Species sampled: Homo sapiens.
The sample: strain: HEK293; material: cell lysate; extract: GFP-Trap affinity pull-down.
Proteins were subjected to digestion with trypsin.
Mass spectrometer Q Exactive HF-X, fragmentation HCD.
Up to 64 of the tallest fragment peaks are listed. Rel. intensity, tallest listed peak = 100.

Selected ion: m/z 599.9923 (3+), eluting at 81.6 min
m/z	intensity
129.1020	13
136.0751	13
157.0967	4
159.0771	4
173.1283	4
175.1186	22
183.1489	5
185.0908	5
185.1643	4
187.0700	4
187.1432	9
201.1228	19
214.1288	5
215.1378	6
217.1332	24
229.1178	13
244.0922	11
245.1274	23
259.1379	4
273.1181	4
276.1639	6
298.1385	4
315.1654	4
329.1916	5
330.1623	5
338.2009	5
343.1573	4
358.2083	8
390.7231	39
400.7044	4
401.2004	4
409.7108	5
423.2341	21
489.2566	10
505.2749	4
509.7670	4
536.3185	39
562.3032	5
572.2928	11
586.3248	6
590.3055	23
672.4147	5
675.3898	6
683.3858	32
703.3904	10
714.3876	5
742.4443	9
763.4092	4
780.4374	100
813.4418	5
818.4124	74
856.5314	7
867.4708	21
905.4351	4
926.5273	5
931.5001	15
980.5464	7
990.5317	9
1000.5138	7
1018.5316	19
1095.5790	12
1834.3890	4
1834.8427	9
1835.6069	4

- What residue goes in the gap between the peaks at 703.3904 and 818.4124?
  Gap: 115.0220 | Match: aspartate (D) | Residue mass: 115.0269

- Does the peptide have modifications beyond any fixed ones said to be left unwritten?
  No modifications to list.

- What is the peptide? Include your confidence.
  GRFQTIDLSPFLFTR
Reliability: high

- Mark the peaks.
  [(175.12, "y1+"), (276.16, "y2+"), (423.23, "y3+"), (536.32, "y4+"), (683.39, "y5+"), (780.44, "y6+"), (390.72, "y6++"), (867.47, "y7+"), (980.55, "y8+"), (1095.58, "y9+"), (214.13, "b2+"), (489.26, "b4+"), (245.13, "b4++"), (590.31, "b5+"), (703.39, "b6+"), (818.41, "b7+"), (409.71, "b7++"), (931.50, "b8+"), (1018.53, "b9+"), (509.77, "b9++"), (259.14, "y2-NH3+"), (763.41, "y6-NH3+"), (572.29, "b5-H2O+"), (400.70, "b7-H2O++"), (401.20, "b7-NH3++"), (1000.51, "b9-H2O+"), (675.39, "a6+"), (990.53, "a9+"), (157.10, "int. SP-CO"), (173.13, "int. LS-CO"), (185.09, "int. SP"), (187.14, "int. TI-CO"), (201.12, "int. LS"), (215.14, "int. TI"), (229.12, "int. ID")]